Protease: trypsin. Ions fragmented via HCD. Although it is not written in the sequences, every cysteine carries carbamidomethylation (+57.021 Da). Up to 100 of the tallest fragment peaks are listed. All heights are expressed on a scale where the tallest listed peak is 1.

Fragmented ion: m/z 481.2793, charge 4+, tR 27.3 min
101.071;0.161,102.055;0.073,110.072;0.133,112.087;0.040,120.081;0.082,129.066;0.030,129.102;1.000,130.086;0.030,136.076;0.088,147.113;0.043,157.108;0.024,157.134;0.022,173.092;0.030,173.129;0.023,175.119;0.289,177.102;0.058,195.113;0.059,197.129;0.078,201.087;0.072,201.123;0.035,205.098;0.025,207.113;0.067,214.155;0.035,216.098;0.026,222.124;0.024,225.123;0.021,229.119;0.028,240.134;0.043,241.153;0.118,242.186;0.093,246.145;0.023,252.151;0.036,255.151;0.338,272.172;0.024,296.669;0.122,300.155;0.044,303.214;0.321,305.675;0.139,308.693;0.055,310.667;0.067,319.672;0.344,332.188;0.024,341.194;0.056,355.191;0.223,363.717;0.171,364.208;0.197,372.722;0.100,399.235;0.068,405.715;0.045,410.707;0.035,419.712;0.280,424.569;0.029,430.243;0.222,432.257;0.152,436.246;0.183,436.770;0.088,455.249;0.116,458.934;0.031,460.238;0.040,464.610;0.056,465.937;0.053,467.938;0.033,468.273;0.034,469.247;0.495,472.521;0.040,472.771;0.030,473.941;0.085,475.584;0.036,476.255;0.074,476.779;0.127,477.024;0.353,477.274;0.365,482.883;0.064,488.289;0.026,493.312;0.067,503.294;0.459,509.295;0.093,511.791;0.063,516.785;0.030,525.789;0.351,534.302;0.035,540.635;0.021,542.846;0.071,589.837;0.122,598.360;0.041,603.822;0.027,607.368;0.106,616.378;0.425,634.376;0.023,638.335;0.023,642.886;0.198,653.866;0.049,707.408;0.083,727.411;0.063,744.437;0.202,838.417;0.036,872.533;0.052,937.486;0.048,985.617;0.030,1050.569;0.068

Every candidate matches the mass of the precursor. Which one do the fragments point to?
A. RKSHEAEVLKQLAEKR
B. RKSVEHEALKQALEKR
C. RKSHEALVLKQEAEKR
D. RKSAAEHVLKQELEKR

A, which is RKSHEAEVLKQLAEKR.

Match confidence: near certain
Peak labels: immonium Q 101.07, immonium E 102.06, immonium H 110.07, immonium R-NH3 112.09, y1-H2O 157.11, int(EA-CO) 173.09, y1 175.12, int(EA) 201.09, int(EV-CO) 201.12, int(EV) 229.12, int(LK) 242.19, b4-H2O++ 246.15, y4++ 252.15, b4++ 255.15, int(AEV) 300.16, y2 303.21, y5++ 308.69, b5-H2O++ 310.67, b5++ 319.67, b6++ 355.19, y6-H2O++ 363.72, y6-NH3++ 364.21, y6++ 372.72, b7-H2O++ 410.71, b7++ 419.71, y3 432.26, b11+++ 436.25, y7++ 436.77, b8-H2O++ 460.24, b8++ 469.25, b12+++ 473.94, parent-H2O++++ 476.78, parent-NH3++++ 477.02, parent-NH3++++ isotope 477.27, y8++ 493.31, y4 503.29, b4 509.30, b9-H2O++ 516.79, b9++ 525.79, b14+++ 540.64, y9++ 542.85, b10++ 589.84, y10++ 607.37, y5 616.38, y11-NH3++ 634.38, b5 638.34, y11++ 642.89, b11++ 653.87, y12++ 707.41, y6-NH3 727.41, y6 744.44, b7 838.42, y7 872.53, b8 937.49, y8 985.62, b9 1050.57